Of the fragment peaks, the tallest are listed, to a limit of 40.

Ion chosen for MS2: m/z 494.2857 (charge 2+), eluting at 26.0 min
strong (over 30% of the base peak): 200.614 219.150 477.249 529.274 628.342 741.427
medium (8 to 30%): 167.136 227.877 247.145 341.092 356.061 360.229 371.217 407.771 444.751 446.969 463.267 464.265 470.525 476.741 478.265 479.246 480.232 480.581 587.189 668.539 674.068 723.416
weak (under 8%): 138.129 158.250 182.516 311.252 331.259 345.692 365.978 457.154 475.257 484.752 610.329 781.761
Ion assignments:
529.27 y5
628.34 y6
741.43 y7
371.22 y7 2+
444.75 y8 2+
247.15 b2
360.23 b3
610.33 y6-H2O
723.42 y7-H2O
219.15 a2
Top hit: VFLVGHTSK (very strong)
Modified residues: none; Elemental formula: C46H74N12O12; Matched intensity: 46%; Cleavages seen: 4 of 8; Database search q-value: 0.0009; Observed mass: 986.557 Da; Residues the ladder does not order: G5-K9

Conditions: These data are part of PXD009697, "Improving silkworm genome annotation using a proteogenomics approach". Species sampled: Bombyx mori. Proteins extracted, separated by SDS-PAGE, in-gel digested; peptides analysed by shotgun nanoflow LC-MS/MS on an Ettan MDLC system coupled to an LTQ-Orbitrap. The digestion used trypsin. These spectra were measured on LTQ Orbitrap.